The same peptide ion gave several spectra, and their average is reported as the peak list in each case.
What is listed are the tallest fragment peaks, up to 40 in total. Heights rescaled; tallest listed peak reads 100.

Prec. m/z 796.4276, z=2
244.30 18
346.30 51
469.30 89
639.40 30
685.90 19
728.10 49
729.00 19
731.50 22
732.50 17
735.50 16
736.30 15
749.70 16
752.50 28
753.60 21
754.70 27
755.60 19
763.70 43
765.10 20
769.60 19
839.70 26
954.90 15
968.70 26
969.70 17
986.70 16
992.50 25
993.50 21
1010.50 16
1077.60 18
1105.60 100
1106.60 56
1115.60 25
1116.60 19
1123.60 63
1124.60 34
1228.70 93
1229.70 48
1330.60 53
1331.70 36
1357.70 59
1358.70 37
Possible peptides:
  HPELFESLGIPQPK (confidence 99%)
Molecular formula: C74H114N18O21
Cleavages seen: 11 of 13
Source protein: 26S proteasome regulatory subunit 8 homolog (let1, P41836)
Residues: 167-180
Order taken from the database: P11-Q12, P13-K14
Annotated peaks: 244.30 y2 +PK; 469.30 y4 +PQ; 639.40 y6 +GI; 752.50 y7 +L; 839.70 y8 +S; 968.70 y9 +E; 1115.60 y10 +F; 1228.70 y11 +L; 1357.70 y12 +E; 728.10 y13^2 +P; 1010.50 b9; 1123.60 b10 +I; 992.50 b9-18; 1105.60 b10-18; 1330.60 b12-18; 735.50 y7-17 or b6-18; 969.70 y9+i; 1106.60 b10-18+i; 1116.60 y10+i; 1124.60 b10+i; 1229.70 y11+i; 1331.70 b12-18+i; 1358.70 y12+i

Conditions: The sample derives from Schizosaccharomyces pombe. Fragmentation mode: CID. Fragment m/z values are accurate only to about 0.5.